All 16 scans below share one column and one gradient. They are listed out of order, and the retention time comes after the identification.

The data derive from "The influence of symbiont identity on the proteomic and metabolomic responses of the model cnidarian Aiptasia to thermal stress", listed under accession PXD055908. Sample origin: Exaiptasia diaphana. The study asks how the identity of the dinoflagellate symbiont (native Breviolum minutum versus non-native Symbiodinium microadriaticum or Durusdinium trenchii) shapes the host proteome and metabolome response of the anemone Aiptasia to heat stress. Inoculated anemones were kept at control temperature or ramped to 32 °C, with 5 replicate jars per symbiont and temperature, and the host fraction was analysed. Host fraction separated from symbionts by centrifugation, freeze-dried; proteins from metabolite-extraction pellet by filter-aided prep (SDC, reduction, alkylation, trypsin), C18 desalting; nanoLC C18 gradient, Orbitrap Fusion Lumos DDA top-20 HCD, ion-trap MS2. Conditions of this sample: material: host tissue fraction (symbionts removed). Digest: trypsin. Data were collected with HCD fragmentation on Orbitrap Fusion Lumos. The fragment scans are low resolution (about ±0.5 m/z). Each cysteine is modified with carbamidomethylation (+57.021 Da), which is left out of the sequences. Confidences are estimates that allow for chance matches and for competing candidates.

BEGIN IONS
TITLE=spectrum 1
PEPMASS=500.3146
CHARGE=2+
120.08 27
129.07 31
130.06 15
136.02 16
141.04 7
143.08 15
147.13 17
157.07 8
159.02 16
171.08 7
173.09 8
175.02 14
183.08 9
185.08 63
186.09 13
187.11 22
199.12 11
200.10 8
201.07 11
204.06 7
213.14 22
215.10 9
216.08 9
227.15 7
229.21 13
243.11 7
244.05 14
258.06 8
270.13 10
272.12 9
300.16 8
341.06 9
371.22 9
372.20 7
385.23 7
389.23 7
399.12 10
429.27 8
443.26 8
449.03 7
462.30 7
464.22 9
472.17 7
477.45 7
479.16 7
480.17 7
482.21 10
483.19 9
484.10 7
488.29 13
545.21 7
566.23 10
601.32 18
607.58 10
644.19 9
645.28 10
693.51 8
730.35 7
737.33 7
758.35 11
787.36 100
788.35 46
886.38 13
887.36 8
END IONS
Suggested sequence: LVGEIVLTR, probability 0.99
Peak identities:
m/z 175.02: y1 +R
m/z 389.23: y3 +LT
m/z 488.29: y4 +V
m/z 601.32: y5 +I
m/z 730.35: y6 +E
m/z 787.36: y7 +G
m/z 886.38: y8 +V
m/z 213.14: b2 +LV
m/z 270.13: b3 +G
m/z 399.12: b4 +E
m/z 157.07: y1-H2O
m/z 258.06: y2-H2O
m/z 385.23: y7-H2O++
m/z 185.08: a2
m/z 788.35: y7 isotope
m/z 887.36: y8 isotope
RT: 54.2 min

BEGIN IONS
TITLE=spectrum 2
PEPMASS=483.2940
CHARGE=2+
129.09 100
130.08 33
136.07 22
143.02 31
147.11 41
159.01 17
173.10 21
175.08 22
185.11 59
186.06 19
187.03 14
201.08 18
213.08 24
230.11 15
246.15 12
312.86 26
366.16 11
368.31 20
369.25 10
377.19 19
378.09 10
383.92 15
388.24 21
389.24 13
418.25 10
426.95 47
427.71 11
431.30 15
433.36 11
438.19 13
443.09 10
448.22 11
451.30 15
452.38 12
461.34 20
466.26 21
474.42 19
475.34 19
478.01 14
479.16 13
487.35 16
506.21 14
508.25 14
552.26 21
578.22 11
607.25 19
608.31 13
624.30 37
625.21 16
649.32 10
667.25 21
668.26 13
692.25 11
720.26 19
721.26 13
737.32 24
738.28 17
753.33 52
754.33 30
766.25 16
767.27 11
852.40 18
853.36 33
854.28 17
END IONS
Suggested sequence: IVEHVAAVK, probability 0.99
Peak identities:
m/z 147.11: y1 +K
m/z 246.15: y2 +V
m/z 388.24: y4 +AA
m/z 487.35: y5 +V
m/z 624.30: y6 +H
m/z 312.86: y6++
m/z 753.33: y7 +E
m/z 377.19: y7++
m/z 852.40: y8 +V
m/z 426.95: y8++
m/z 213.08: b2 +IV
m/z 578.22: b5 +EHV
m/z 649.32: b6 +A
m/z 720.26: b7 +A
m/z 129.09: y1-H2O
m/z 607.25: y6-NH3
m/z 185.11: a2
m/z 474.42: p-H2O++
m/z 625.21: y6 isotope
m/z 754.33: y7 isotope
RT: 20.2 min

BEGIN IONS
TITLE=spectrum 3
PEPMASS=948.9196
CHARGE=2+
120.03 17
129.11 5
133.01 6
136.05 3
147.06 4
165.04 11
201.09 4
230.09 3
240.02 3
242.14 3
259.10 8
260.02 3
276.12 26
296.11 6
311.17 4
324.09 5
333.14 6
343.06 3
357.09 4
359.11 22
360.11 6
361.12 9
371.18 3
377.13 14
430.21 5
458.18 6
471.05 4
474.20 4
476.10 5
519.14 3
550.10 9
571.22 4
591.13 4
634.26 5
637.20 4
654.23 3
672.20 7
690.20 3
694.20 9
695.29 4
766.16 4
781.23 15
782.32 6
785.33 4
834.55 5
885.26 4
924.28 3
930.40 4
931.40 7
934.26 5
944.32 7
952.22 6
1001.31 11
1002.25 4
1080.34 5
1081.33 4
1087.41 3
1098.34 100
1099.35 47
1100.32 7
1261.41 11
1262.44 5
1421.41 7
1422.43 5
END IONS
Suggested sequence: FQTVCYPGYSGSGCSVK, probability 0.99
Peak identities:
m/z 147.06: y1 +K
m/z 333.14: y3 +SV
m/z 550.10: y5 +GC
m/z 637.20: y6 +S
m/z 694.20: y7 +G
m/z 944.32: y9 +YS
m/z 1001.31: y10 +G
m/z 1098.34: y11 +P
m/z 1261.41: y12 +Y
m/z 1421.41: y13 +C
m/z 276.12: b2 +FQ
m/z 377.13: b3 +T
m/z 1080.34: y11-H2O
m/z 259.10: b2-NH3
m/z 359.11: b3-H2O
m/z 458.18: b4-H2O
m/z 781.23: y8 or b6-H2O
m/z 136.05: imm. Y
m/z 695.29: y7 isotope
m/z 1002.25: y10 isotope
m/z 1099.35: y11 isotope
m/z 1262.44: y12 isotope
m/z 1422.43: y13 isotope
RT: 51.9 min

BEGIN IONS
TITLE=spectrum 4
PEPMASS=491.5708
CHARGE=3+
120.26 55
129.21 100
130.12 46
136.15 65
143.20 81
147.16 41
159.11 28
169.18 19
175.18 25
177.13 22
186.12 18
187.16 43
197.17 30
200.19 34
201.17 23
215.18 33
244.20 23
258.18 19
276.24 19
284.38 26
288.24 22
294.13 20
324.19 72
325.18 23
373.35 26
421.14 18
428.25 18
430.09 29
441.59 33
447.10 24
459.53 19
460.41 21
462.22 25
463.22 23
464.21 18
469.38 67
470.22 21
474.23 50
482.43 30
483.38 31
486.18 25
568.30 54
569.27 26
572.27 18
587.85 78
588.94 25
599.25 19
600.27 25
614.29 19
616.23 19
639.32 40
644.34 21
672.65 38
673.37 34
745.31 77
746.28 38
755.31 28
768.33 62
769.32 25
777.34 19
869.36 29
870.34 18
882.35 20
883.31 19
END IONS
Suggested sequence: GAGIYEHPWWEK, probability 0.95
Peak identities:
m/z 147.16: y1 +K
m/z 276.24: y2 +E
m/z 745.31: y5 +PWW
m/z 373.35: y5++
m/z 882.35: y6 +H
m/z 441.59: y6++
m/z 587.85: y8++ +YE
m/z 644.34: y9++ +I
m/z 430.09: y9+++
m/z 672.65: y10++ +G
m/z 186.12: b3 +GAG
m/z 599.25: b10++
m/z 258.18: y2-H2O
m/z 129.21: b2 or y1-H2O
m/z 462.22: y3 or b5
m/z 136.15: imm. Y
m/z 159.11: imm. W
m/z 746.28: y5 isotope
RT: 56.2 min

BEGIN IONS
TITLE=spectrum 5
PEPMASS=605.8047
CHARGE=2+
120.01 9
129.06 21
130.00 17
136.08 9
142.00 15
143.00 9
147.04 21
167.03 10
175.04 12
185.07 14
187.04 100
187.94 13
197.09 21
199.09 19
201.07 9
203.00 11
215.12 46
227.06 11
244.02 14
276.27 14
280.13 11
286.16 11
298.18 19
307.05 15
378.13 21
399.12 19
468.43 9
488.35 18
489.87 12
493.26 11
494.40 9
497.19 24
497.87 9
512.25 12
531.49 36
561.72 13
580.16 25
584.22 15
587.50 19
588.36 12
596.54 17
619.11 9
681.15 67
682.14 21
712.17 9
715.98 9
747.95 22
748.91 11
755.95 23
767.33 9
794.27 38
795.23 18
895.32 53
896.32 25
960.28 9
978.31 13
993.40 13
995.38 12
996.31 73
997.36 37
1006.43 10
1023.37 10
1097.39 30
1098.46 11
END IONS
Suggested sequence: ITTTLTSDACK, probability 0.99
Peak identities:
m/z 147.04: y1 +K
m/z 307.05: y2 +C
m/z 378.13: y3 +A
m/z 493.26: y4 +D
m/z 580.16: y5 +S
m/z 681.15: y6 +T
m/z 794.27: y7 +L
m/z 895.32: y8 +T
m/z 996.31: y9 +T
m/z 1097.39: y10 +T
m/z 215.12: b2 +IT
m/z 129.06: y1-H2O
m/z 197.09: b2-H2O
m/z 298.18: b3-H2O
m/z 399.12: b4-H2O
m/z 512.25: b5-H2O
m/z 187.04: a2
m/z 682.14: y6 isotope
m/z 795.23: y7 isotope
m/z 896.32: y8 isotope
m/z 997.36: y9 isotope
m/z 1098.46: y10 isotope
RT: 31.7 min

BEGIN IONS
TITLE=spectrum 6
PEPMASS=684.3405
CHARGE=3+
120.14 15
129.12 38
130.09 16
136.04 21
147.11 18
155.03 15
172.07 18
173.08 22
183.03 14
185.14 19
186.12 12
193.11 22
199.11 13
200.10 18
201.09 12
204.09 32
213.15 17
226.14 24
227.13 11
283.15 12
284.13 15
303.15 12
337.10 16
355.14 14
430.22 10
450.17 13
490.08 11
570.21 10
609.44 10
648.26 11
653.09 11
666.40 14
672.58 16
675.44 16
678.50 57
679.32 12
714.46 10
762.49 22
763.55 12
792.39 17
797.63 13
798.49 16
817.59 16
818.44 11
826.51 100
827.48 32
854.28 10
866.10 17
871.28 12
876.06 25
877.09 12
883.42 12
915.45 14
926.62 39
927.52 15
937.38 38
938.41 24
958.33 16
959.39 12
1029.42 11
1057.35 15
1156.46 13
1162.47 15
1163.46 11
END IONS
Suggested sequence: QATVGACNSPKPGAFDFVGK, probability 0.98
Peak identities:
m/z 147.11: y1 +K
m/z 204.09: y2 +G
m/z 303.15: y3 +V
m/z 450.17: y4 +F
m/z 937.38: y9
m/z 1162.47: y11 +PK
m/z 762.49: y14++ +CNS
m/z 826.51: y16++ +GA
m/z 876.06: y17++ +V
m/z 926.62: y18++ +T
m/z 200.10: b2 +QA
m/z 129.12: y1-H2O
m/z 183.03: b2-NH3
m/z 284.13: b3-NH3
m/z 871.28: b9-H2O
m/z 866.10: b17-H2O++
m/z 915.45: b18-H2O++
m/z 172.07: a2
m/z 283.15: b3-H2O or y5++
m/z 678.50: p-H2O+++
m/z 120.14: imm. F
m/z 938.41: y9 isotope
m/z 1163.46: y11 isotope
RT: 52.3 min

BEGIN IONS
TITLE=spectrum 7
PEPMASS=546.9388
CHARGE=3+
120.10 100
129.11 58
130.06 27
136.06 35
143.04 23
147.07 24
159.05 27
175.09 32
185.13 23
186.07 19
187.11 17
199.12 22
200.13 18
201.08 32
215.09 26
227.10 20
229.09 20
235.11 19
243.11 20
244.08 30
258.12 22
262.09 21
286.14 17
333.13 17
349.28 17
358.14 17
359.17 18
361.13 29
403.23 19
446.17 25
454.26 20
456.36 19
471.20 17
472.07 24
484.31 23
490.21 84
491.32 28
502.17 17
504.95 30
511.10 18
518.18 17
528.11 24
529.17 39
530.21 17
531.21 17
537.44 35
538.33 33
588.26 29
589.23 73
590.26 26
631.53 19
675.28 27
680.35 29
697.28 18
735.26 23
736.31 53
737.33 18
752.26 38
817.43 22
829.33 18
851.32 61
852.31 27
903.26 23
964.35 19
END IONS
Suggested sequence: LSDSSGQLDFVEVSR, probability 0.99
Peak identities:
m/z 175.09: y1 +R
m/z 262.09: y2 +S
m/z 361.13: y3 +V
m/z 589.23: y5 +VE
m/z 736.31: y6 +F
m/z 851.32: y7 +D
m/z 201.08: b2 +LS
m/z 403.23: b4 +DS
m/z 675.28: b7 +SGQ
m/z 244.08: y2-H2O
m/z 529.17: b6-H2O
m/z 680.35: b13-H2O++
m/z 490.21: y4 or b5
m/z 120.10: imm. F
m/z 530.21: b6-H2O isotope
m/z 590.26: y5 isotope
m/z 737.33: y6 isotope
m/z 852.31: y7 isotope
RT: 62.7 min

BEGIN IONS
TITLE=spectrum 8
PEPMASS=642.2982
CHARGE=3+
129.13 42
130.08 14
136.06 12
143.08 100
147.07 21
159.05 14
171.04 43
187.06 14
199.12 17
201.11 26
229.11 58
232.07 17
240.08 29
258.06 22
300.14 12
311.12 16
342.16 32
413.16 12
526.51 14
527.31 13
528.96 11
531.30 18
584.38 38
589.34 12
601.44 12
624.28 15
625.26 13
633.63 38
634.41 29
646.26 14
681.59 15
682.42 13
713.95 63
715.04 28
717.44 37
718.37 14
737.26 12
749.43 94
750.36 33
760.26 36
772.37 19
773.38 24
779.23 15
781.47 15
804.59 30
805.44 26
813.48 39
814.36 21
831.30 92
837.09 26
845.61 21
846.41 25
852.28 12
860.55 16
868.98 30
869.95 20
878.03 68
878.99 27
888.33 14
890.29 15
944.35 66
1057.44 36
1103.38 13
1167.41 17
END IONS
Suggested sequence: AVEQACVDTVDRGEM(+15.99)TK, probability 0.99
Peak identities:
m/z 147.07: y1 +K
m/z 737.26: y6
m/z 852.28: y7 +D
m/z 1167.41: y10 +DTV
m/z 584.38: y10++
m/z 633.63: y11++ +V
m/z 713.95: y12++ +C
m/z 749.43: y13++ +A
m/z 813.48: y14++ +Q
m/z 878.03: y15++ +E
m/z 171.04: b2 +AV
m/z 300.14: b3 +E
m/z 890.29: b16++
m/z 129.13: y1-H2O
m/z 143.08: a2
RT: 30.1 min

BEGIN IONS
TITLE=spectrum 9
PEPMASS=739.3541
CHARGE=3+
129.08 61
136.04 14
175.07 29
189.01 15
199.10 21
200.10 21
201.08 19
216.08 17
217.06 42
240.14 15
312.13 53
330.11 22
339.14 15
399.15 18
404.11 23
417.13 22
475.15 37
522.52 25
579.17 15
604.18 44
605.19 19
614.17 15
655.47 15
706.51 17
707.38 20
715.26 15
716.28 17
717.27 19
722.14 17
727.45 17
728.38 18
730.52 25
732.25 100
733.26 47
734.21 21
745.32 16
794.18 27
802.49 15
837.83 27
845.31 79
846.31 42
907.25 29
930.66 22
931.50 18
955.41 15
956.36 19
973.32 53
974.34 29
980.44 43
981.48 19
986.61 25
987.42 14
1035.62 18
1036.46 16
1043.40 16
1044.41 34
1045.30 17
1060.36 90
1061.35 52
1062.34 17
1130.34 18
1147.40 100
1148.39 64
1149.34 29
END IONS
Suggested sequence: KQVGSLDTTELHLEDENCK, probability 0.99
Peak identities:
m/z 794.18: y6
m/z 907.25: y7 +L
m/z 579.17: y9++ +LH
m/z 802.49: y13++
m/z 980.44: y17++
m/z 728.38: b7
m/z 655.47: b12++
m/z 475.15: b13+++ +L
m/z 955.41: b17++
m/z 404.11: y3-NH3
m/z 240.14: b2-NH3
m/z 339.14: b3-NH3
m/z 129.08: b2++ or y1-H2O
m/z 1035.62: b18++ or y18-H2O++
m/z 1044.41: y8 or y18++
RT: 45.1 min

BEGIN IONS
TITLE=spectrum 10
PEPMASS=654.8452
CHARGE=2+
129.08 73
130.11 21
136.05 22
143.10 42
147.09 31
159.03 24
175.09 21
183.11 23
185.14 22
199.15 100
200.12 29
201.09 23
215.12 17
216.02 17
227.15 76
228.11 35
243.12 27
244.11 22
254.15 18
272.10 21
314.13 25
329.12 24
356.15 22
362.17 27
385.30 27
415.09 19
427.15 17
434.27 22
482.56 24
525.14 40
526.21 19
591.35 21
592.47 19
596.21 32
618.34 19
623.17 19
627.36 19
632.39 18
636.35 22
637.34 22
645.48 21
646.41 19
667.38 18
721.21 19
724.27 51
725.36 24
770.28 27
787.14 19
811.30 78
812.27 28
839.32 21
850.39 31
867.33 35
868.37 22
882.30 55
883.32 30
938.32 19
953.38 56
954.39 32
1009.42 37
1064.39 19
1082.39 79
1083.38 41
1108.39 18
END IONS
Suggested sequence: ILEAASGAAYGTGK, probability 0.99
Peak identities:
m/z 147.09: y1 +K
m/z 362.17: y4 +GTG
m/z 525.14: y5 +Y
m/z 596.21: y6 +A
m/z 667.38: y7 +A
m/z 724.27: y8 +G
m/z 811.30: y9 +S
m/z 882.30: y10 +A
m/z 953.38: y11 +A
m/z 1082.39: y12 +E
m/z 227.15: b2 +IL
m/z 356.15: b3 +E
m/z 427.15: b4 +A
m/z 129.08: y1-H2O
m/z 1064.39: y12-H2O
m/z 199.15: a2
m/z 136.05: imm. Y
m/z 526.21: y5 isotope
m/z 725.36: y8 isotope
m/z 812.27: y9 isotope
m/z 883.32: y10 isotope
m/z 954.39: y11 isotope
m/z 1083.38: y12 isotope
RT: 38.7 min

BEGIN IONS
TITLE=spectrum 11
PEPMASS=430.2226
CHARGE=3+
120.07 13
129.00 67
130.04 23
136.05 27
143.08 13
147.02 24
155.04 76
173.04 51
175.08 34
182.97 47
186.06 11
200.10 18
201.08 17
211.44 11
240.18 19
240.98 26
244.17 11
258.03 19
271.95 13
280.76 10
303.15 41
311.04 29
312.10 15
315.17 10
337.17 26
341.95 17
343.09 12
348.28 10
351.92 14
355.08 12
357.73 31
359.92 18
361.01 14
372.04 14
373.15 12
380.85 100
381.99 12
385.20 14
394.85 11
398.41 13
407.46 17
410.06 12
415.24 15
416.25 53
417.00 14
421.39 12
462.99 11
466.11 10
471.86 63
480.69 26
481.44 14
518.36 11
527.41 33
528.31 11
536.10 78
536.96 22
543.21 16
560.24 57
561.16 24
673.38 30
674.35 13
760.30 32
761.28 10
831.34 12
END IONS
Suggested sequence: EAQEASLQEKR, probability 0.99
Peak identities:
m/z 175.08: y1 +R
m/z 303.15: y2 +K
m/z 560.24: y4 +QE
m/z 280.76: y4++
m/z 673.38: y5 +L
m/z 337.17: y5++
m/z 760.30: y6 +S
m/z 380.85: y6++
m/z 831.34: y7 +A
m/z 416.25: y7++
m/z 480.69: y8++ +E
m/z 543.21: y4-NH3
m/z 311.04: b3-H2O
m/z 173.04: a2
m/z 561.16: y4 isotope
m/z 674.35: y5 isotope
m/z 761.28: y6 isotope
RT: 16.0 min

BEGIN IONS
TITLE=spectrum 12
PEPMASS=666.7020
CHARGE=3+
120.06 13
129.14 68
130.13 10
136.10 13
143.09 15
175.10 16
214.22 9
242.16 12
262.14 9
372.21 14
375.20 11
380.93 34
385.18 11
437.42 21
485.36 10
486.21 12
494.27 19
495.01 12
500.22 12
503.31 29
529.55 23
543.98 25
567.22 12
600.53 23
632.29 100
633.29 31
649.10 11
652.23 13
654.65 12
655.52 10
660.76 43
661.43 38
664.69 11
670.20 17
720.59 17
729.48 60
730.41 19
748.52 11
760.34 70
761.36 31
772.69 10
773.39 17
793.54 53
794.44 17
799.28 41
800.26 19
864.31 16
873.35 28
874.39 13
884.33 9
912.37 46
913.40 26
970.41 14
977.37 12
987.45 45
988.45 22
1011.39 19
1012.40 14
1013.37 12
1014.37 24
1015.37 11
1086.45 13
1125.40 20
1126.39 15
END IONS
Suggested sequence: (-17.03)-QSTLKEEIVNLKEQLSR, probability 0.99
Peak identities:
m/z 175.10: y1 +R
m/z 262.14: y2 +S
m/z 375.20: y3 +L
m/z 503.31: y4 +Q
m/z 632.29: y5 +E
m/z 760.34: y6 +K
m/z 380.93: y6++
m/z 873.35: y7 +L
m/z 987.45: y8 +N
m/z 494.27: y8++
m/z 1086.45: y9 +V
m/z 543.98: y9++
m/z 600.53: y10++ +I
m/z 664.69: y11++ +E
m/z 729.48: y12++ +E
m/z 793.54: y13++ +K
m/z 529.55: y13+++
m/z 567.22: y14+++ +L
m/z 670.20: b6
m/z 799.28: b7 +E
m/z 1011.39: b9 +IV
m/z 1125.40: b10 +N
m/z 748.52: b13++ +LKE
m/z 486.21: y4-NH3
m/z 970.41: y8-NH3
m/z 652.23: b6-H2O
m/z 912.37: b8 or b16++
m/z 660.76: p-H2O+++
m/z 633.29: y5 isotope
m/z 761.36: y6 isotope
m/z 800.26: b7 isotope
m/z 874.39: y7 isotope
m/z 988.45: y8 isotope
m/z 1012.40: b9 isotope
m/z 1126.39: b10 isotope
RT: 76.1 min

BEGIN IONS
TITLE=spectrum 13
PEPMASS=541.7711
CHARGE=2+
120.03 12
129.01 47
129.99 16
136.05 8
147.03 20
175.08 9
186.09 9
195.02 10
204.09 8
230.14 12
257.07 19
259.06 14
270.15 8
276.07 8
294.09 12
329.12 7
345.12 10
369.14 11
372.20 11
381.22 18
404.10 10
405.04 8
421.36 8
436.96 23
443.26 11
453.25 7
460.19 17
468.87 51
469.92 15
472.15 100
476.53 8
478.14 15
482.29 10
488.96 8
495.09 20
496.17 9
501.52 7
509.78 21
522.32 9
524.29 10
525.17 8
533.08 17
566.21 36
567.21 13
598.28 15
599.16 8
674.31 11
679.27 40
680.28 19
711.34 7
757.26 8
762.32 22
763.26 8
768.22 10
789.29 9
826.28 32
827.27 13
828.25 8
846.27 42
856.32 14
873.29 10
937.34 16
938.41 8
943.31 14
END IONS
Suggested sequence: GAQM(+15.99)LANSFK, probability 0.99
Peak identities:
m/z 147.03: y1 +K
m/z 294.09: y2 +F
m/z 381.22: y3 +S
m/z 495.09: y4 +N
m/z 566.21: y5 +A
m/z 679.27: y6 +L
m/z 826.28: y7 +M(+15.99)
m/z 129.01: b2 +GA
m/z 257.07: b3 +Q
m/z 404.10: b4 +M(+15.99)
m/z 789.29: b8
m/z 276.07: y2-H2O
m/z 937.34: y8-NH3
m/z 478.14: y4-NH3 or y8++
m/z 120.03: imm. F
m/z 496.17: y4 isotope
m/z 567.21: y5 isotope
m/z 680.28: y6 isotope
m/z 827.27: y7 isotope
m/z 938.41: y8-NH3 isotope
RT: 34.2 min

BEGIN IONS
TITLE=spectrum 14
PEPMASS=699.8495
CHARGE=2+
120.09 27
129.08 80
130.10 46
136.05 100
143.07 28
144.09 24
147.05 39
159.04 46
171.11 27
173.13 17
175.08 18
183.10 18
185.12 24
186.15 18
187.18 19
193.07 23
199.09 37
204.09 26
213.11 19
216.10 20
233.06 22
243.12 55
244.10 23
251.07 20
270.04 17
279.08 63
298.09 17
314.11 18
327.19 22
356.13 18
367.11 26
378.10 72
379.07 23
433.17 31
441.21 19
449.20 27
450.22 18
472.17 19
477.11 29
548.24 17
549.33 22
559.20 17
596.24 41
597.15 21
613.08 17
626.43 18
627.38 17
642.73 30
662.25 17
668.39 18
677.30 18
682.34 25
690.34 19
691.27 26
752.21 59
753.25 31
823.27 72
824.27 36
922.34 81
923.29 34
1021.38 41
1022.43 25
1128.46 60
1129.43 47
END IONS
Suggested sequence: YDVVVAGVYNDGK, probability 0.99
Peak identities:
m/z 147.05: y1 +K
m/z 204.09: y2 +G
m/z 433.17: y4 +ND
m/z 596.24: y5 +Y
m/z 752.21: y7 +GV
m/z 823.27: y8 +A
m/z 922.34: y9 +V
m/z 1021.38: y10 +V
m/z 279.08: b2 +YD
m/z 378.10: b3 +V
m/z 477.11: b4 +V
m/z 129.08: y1-H2O
m/z 251.07: a2
m/z 449.20: a4
m/z 548.24: a5
m/z 379.07: b3 isotope
m/z 597.15: y5 isotope
m/z 753.25: y7 isotope
m/z 824.27: y8 isotope
m/z 923.29: y9 isotope
m/z 1022.43: y10 isotope
RT: 55.1 min

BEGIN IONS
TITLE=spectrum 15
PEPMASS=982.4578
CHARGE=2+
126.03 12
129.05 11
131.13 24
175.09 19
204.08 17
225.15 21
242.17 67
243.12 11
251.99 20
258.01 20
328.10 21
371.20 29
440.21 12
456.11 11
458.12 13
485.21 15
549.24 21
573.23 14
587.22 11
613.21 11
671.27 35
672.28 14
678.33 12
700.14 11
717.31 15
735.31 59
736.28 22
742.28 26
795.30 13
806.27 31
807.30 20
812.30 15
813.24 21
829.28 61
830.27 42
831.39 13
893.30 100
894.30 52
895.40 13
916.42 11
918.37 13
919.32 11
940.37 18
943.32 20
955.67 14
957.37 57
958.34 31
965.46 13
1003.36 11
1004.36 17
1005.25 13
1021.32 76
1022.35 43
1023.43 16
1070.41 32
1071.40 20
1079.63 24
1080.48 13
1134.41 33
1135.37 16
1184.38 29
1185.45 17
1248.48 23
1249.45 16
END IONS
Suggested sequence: IQESEENLQSAGENM(+15.99)IR, probability 0.99
Peak identities:
m/z 175.09: y1 +R
m/z 549.24: y4 +NM(+15.99)I
m/z 678.33: y5 +E
m/z 735.31: y6 +G
m/z 806.27: y7 +A
m/z 893.30: y8 +S
m/z 1021.32: y9 +Q
m/z 1134.41: y10 +L
m/z 1248.48: y11 +N
m/z 242.17: b2 +IQ
m/z 371.20: b3 +E
m/z 458.12: b4 +S
m/z 587.22: b5 +E
m/z 943.32: b8 +ENL
m/z 1003.36: y9-H2O
m/z 1004.36: y9-NH3
m/z 440.21: b4-H2O
m/z 812.30: b7-H2O
m/z 813.24: b7-NH3
m/z 736.28: y6 isotope
m/z 807.30: y7 isotope
m/z 894.30: y8 isotope
m/z 1005.25: y9-NH3 isotope
m/z 1022.35: y9 isotope
m/z 1135.37: y10 isotope
m/z 1249.45: y11 isotope
RT: 44.4 min

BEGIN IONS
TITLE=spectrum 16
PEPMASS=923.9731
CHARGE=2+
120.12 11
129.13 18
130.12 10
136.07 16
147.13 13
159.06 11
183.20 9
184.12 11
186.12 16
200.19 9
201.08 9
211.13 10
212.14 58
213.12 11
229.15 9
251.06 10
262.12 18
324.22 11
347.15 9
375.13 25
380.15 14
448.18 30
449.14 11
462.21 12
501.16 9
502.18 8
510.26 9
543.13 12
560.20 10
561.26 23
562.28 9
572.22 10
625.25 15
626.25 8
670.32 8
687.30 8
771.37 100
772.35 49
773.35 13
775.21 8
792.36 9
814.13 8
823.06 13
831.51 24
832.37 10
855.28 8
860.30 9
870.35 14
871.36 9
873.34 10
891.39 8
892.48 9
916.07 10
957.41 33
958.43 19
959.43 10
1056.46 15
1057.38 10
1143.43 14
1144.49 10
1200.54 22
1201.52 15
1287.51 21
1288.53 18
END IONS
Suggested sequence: ANPNYSGSVSVPLLWDK, probability 0.99
Peak identities:
m/z 147.13: y1 +K
m/z 262.12: y2 +D
m/z 448.18: y3 +W
m/z 561.26: y4 +L
m/z 771.37: y6 +PL
m/z 870.35: y7 +V
m/z 957.41: y8 +S
m/z 1056.46: y9 +V
m/z 1143.43: y10 +S
m/z 572.22: y10++
m/z 1200.54: y11 +G
m/z 1287.51: y12 +S
m/z 831.51: y15++ +PNY
m/z 186.12: b2 +AN
m/z 560.20: b5 +PNY
m/z 380.15: b4-NH3
m/z 543.13: b5-NH3
m/z 687.30: b7-NH3
m/z 873.34: b9-NH3
m/z 136.07: imm. Y
m/z 159.06: imm. W
m/z 449.14: y3 isotope
m/z 562.28: y4 isotope
m/z 772.35: y6 isotope
m/z 871.36: y7 isotope
m/z 958.43: y8 isotope
m/z 1057.38: y9 isotope
m/z 1144.49: y10 isotope
m/z 1201.52: y11 isotope
m/z 1288.53: y12 isotope
RT: 75.4 min